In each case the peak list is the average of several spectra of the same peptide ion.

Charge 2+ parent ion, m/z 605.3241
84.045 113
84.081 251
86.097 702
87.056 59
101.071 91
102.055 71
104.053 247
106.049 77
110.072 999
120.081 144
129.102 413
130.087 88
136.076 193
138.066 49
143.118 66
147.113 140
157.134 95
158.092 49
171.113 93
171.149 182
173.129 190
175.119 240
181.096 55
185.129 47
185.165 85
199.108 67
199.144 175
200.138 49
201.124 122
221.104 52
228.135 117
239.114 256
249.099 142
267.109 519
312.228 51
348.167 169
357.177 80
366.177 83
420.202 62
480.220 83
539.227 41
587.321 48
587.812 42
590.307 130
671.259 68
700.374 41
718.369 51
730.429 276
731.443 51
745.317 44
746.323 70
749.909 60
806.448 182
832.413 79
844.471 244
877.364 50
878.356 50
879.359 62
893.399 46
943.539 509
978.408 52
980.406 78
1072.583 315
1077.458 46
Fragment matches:
y1 +R 175.119
y6 730.429
y7 +N 844.471
y8 +V 943.539
y9 +E 1072.583
b2 +HE 267.109
b3 +V 366.177
b4 +N 480.220
y1-NH3 158.092
b2-H2O 249.099
b3-H2O 348.167
a2 239.114
immonium E-H2O 84.045
immonium L/I 86.097
immonium N 87.056
immonium E 102.055
immonium M 104.053
immonium H 110.072
y6 isotope 731.443
First choice: HEVNPLMTLR (confidence 0.99)
Monoisotopic mass: 1208.6336 Da | Share of listed intensity explained: 55% | Bonds covered: 5 of 9

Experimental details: organism=Escherichia coli. Fragment ions were generated by HCD.